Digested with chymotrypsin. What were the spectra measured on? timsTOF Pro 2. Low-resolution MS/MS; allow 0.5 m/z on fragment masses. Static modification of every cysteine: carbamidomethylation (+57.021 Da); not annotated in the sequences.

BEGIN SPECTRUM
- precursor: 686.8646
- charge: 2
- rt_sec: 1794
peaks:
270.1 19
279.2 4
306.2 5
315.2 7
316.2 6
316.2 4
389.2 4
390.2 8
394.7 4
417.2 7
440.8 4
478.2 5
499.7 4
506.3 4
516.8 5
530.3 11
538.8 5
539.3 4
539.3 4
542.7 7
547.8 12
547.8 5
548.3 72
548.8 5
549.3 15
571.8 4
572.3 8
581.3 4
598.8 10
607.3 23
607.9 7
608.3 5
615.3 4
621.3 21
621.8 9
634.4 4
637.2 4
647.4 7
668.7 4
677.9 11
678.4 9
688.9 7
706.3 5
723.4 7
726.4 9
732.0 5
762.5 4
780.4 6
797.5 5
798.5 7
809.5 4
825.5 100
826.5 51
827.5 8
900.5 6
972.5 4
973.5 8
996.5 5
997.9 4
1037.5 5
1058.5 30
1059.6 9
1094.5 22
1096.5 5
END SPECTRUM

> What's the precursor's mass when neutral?
(m/z − 1.00728) × 2 = 1371.715 Da.

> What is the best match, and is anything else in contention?
TNVPRASVPDGFL
Confidence: 0.99
Lower-ranked matches: -

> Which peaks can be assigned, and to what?
279.2 → y2
548.3 → y5
647.4 → y6
1058.5 → y10
315.2 → b3
726.4 → b7
825.5 → b8
1037.5 → b10
1094.5 → b11
547.8 → b11++
621.3 → b6-H2O
797.5 → a8
530.3 → y5-H2O or y10++
677.9 → prec-H2O++
826.5 → b8 M+1
1059.6 → y10 M+1

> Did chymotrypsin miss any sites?
It contains 1, located after F12.

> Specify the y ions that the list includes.
y2, y5, y6 and y10.

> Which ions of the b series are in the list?
b3, b7, b8, b10 and b11.